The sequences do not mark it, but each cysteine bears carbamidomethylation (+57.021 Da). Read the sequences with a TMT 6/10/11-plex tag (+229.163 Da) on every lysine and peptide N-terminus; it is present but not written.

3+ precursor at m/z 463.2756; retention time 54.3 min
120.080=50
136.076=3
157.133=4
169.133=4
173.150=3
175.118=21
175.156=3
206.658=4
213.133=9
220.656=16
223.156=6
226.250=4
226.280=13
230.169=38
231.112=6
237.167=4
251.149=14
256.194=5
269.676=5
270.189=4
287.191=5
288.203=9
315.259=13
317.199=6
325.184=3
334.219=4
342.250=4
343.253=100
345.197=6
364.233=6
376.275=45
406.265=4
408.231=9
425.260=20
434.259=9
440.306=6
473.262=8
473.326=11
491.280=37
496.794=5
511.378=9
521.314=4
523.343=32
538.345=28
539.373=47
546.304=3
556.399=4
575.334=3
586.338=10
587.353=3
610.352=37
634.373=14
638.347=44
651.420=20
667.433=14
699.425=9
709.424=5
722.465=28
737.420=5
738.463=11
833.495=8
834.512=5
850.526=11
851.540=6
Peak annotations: 376.275 is y1 +K, 523.343 is y2 +F, 287.191 is b1 +G, 434.259 is b2 +F, 491.280 is b3 +G, 638.347 is b4 +F, 737.420 is b5 +V, 634.373 is y3-NH3, 406.265 is a2, 610.352 is a4, 709.424 is a5, 120.080 is F immonium, 230.169 is intact tag
Peptide: GFGFVQFK
Assignment confidence: very high
PTMs: only the fixed ones | Calculated mass: 1386.8066 Da | Error: -1.1 ppm | Explained intensity: 37% | Bond coverage: 7 of 7 | From protein: RNA-binding protein 28 (RBM28, Q9NW13) | Location: 155-162 | Organism: Homo sapiens

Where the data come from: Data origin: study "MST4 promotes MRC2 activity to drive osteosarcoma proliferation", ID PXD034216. The sample analysed here came from Homo sapiens. Sample conditions: strain: SaOS-2; material: osteosarcoma cells; tmt mix: MST4 overexpression and empty vector control, three replicates each. Protease for the digest: trypsin. Acquisition: HCD on Orbitrap Fusion.